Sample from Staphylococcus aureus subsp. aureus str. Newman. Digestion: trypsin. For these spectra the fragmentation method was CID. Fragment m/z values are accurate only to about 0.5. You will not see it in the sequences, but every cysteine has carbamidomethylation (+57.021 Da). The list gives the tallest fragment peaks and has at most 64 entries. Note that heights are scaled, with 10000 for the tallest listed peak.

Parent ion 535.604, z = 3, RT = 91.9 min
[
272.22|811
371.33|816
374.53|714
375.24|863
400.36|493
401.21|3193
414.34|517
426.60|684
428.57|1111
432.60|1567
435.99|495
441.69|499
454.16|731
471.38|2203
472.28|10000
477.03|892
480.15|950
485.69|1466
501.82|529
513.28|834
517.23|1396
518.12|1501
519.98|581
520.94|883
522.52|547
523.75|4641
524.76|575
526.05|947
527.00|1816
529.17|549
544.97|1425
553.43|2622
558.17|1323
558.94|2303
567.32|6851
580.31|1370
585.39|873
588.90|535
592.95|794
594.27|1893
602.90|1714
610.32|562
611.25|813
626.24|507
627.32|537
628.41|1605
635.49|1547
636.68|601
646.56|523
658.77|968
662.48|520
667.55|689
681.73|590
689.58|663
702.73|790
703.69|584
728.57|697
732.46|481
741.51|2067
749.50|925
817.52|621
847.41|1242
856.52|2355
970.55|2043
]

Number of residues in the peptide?
Residue count: 13.

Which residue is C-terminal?
Arginine, i.e. R.

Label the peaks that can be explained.
y2 (272.22), b6²⁺ (371.33), y6²⁺ (375.24), y3 (401.21), b3 (414.34), y7²⁺ (432.60), y4 (472.28), b8-H2O²⁺ (477.03), b8²⁺ (485.69), b9²⁺ (567.32), b10²⁺ (602.90), b5-H2O (610.32), b5 (628.41), y5 (635.49), y5 13C (636.68), b11²⁺ (667.55), b6 (741.51), y6 (749.50), y7-NH3 (847.41), b7 (856.52), b8 (970.55)

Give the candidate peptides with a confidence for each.
YHLTLLDNYAESR[+10.0083]
How sure: 99%

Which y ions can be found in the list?
y2, y3, y4, y5, y6 and y7.

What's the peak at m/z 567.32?
mz=567.32; ion=b9²⁺; description=the first 9 residues (YHLTLLDNY), charge 2+